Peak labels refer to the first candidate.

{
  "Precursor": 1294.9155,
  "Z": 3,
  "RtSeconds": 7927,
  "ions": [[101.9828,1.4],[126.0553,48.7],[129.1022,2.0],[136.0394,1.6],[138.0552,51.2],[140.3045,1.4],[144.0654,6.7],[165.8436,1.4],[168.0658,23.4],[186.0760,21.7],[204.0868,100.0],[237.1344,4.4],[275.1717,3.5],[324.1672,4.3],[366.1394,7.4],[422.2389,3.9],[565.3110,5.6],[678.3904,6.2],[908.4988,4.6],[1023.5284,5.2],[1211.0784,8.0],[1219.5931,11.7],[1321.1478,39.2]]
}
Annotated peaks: 129.10 = y1-H2O | 138.06 = HexNAc fragment oxonium | 144.07 = HexNAc fragment oxonium | 168.07 = HexNAc-2H2O oxonium | 186.08 = HexNAc-H2O oxonium | 204.09 = HexNAc oxonium | 237.13 = b2 | 275.17 = y3 | 324.17 = b3 | 366.14 = HexHexNAc oxonium | 422.24 = y4 | 565.31 = b5 | 678.39 = b6 | 908.50 = b8 | 1023.53 = b9 | 1219.59 = Y0 2+ | 1321.15 = Y1 2+
Putative IDs:
#1 VHSLQLVMDFSNETSSQIFGAK, glycosylated (about 1445 Da of glycan, composition uncertain)	0.90
Neutral mass: 3881.725 Da

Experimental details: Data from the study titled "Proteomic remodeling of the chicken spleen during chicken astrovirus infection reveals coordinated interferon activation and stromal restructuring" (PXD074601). This one is from Gallus gallus. The sample: strain: specific-pathogen-free White Leghorn; material: spleen; time: 4 days post-infection. The protein sample was treated with trypsin for digestion. Run on Q Exactive.